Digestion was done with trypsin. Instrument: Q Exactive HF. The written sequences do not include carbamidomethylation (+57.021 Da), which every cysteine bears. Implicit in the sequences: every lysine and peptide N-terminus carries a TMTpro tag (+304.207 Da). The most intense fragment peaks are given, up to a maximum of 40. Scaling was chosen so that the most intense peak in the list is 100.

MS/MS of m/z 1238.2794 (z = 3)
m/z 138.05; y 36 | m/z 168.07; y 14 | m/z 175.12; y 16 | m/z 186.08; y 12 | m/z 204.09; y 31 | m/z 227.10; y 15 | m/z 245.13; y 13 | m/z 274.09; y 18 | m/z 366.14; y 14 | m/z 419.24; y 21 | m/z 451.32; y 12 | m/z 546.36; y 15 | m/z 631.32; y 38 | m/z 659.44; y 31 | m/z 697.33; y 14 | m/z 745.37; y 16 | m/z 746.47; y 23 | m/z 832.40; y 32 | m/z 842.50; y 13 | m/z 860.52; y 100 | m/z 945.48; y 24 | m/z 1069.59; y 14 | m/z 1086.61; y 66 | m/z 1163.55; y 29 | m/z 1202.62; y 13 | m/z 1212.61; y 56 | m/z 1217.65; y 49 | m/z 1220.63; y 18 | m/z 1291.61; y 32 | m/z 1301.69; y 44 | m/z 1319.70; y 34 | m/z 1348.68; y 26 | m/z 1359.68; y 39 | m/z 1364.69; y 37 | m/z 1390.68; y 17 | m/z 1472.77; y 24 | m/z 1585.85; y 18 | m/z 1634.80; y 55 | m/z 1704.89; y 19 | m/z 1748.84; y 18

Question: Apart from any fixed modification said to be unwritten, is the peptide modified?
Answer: Yes, specifically oxidation on M9.

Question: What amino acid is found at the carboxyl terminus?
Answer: Arginine [R].

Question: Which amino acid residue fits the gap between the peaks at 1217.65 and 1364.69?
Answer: Gap 147.04: methionine (M) with oxidation, residue mass 147.04.

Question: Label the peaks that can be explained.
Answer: 175.12 = y(1)+, 227.10 = internal PE, 245.13 = internal PF, 419.24 = y(3)+, 546.36 = b(2)+, 631.32 = y(5)+, 659.44 = b(3)+, 745.37 = y(6)+, 746.47 = b(4)+, 832.40 = y(7)+, 842.50 = b(5)-H2O+, 860.52 = b(5)+, 945.48 = y(8)+, 1069.59 = b(7)-NH3+, 1086.61 = b(7)+, 1163.55 = y(10)+, 1217.65 = b(8)+, 1291.61 = y(11)+, 1364.69 = b(9)+, 1390.68 = y(12)+, 1634.80 = y(14)+, 1704.89 = b(12)+, 1748.84 = y(15)+

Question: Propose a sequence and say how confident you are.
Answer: QLLSNPEMM(+15.99)VQIMENPFVQSMLSNPDLMR
Conf.: 90%
Close rivals: QLLSNPEMMVQIM(+15.99)ENPFVQSMLSNPDLMR (5%)
Positional isomers that this scan does not fully resolve.

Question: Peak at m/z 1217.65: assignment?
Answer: That's b(8)+ at m/z 1217.65, in other words the first 8 residues (QLLSNPEM), charge 1+.

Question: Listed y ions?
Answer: y1, y3, y5, y6, y7, y8, y10, y11, y12, y14 and y15.

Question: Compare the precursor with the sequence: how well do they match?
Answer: Error in ppm: +1.0 (calculated m/z 1238.2782).